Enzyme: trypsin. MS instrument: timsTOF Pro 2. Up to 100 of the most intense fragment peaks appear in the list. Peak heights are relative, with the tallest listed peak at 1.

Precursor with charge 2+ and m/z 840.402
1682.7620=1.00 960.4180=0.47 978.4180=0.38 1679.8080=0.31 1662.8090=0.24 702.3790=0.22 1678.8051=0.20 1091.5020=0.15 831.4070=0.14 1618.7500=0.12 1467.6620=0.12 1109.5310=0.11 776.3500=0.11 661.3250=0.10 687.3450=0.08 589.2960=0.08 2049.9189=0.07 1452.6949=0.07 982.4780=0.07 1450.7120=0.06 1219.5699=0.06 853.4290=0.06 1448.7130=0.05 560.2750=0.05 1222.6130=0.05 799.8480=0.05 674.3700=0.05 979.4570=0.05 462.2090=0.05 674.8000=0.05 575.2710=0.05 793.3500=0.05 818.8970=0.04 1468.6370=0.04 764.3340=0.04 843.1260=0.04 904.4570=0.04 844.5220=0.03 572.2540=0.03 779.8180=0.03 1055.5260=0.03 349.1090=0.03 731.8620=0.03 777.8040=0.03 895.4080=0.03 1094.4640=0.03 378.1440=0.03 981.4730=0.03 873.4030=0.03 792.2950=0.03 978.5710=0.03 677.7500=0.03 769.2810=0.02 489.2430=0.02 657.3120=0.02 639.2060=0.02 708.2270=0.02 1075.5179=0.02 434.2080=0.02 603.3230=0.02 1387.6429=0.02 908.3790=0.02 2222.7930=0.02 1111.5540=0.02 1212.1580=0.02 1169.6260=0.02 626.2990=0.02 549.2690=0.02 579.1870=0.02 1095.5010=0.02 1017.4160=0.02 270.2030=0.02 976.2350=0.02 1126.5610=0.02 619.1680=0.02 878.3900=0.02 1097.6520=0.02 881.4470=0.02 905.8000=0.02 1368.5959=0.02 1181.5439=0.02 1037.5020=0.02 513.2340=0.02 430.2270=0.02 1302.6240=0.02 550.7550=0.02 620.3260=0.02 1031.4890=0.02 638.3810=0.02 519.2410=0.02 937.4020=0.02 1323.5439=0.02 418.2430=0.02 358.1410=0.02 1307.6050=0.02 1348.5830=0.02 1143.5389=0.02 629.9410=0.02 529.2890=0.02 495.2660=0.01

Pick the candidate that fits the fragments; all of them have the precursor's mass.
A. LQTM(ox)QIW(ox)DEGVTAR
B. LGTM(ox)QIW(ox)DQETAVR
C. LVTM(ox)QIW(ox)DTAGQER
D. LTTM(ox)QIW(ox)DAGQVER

C.

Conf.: probable, 90%
Peak assignments: 960.4180 -> y8-H2O; 978.4180 -> y8; 1679.8080 -> p; 702.3790 -> b6; 1091.5020 -> y9; 831.4070 -> p-H2O^2; 1467.6620 -> y12; 776.3500 -> y7; 661.3250 -> y6; 589.2960 -> b5; 1219.5699 -> y10; 560.2750 -> y5; 674.8000 -> y11-H2O^2; 904.4570 -> b7; 489.2430 -> y4; 638.3810 -> b6-CH4SO; 1348.5830 -> y11-H2O